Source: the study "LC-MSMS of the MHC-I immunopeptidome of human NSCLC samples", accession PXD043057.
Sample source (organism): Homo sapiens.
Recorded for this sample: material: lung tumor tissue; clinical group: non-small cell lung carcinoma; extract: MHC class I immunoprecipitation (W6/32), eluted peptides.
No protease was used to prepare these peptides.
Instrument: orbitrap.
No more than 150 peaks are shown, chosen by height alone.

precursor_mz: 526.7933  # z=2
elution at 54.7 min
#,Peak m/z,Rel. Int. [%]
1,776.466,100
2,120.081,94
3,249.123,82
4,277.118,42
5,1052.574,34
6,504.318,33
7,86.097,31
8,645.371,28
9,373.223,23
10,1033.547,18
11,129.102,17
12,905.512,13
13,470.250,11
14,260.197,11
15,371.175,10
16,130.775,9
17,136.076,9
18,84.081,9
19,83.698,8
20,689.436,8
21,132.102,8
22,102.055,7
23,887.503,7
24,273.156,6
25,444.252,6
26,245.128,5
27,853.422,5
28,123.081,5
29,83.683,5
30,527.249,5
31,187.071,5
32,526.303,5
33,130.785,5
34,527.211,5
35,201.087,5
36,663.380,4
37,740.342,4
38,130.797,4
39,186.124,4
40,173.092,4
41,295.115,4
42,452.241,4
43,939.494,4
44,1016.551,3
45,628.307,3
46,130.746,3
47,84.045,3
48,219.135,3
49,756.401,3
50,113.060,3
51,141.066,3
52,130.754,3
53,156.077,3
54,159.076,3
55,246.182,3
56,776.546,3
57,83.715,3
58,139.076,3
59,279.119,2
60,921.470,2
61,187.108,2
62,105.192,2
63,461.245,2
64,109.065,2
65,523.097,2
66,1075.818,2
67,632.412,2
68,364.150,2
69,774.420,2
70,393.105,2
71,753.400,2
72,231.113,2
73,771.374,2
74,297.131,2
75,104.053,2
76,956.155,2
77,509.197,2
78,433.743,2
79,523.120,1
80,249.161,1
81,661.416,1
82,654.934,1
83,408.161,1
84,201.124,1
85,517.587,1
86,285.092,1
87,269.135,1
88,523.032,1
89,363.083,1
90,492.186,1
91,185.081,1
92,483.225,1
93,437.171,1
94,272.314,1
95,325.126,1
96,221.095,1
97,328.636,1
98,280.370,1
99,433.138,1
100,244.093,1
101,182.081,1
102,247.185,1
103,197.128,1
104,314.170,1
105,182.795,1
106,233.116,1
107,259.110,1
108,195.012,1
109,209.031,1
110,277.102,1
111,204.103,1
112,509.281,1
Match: FESGKPFKI (99%)
Formula: C51H77N11O13
Calculated monoisotopic mass: 1051.5702 Da
Bond coverage: 7 of 8
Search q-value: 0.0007
Source protein: Galectin-3 (LGALS3, P17931)
Location: 192-200
Protein's organism: Homo sapiens
Neutral mass: 1051.572 Da
Order taken from the database: P6-F7
Fragment assignments: 84.045 is immonium E-H2O, 84.081 is immonium K-NH3, 86.097 is immonium L/I, 102.055 is immonium E, 120.081 is immonium F, 132.102 is y1, 186.124 is int(GK), 245.128 is int(PF), 249.123 is a2, 259.110 is b2-H2O, 260.197 is y2, 273.156 is int(SGK), 277.118 is b2, 364.150 is b3, 373.223 is int(KPF), 444.252 is y8-H2O(2+), 452.241 is b8-H2O(2+), 461.245 is b8(2+), 504.318 is y4, 628.307 is b6-H2O, 632.412 is y5, 689.436 is y6, 776.466 is y7, 887.503 is y8-H2O, 905.512 is y8, 1052.574 is precursor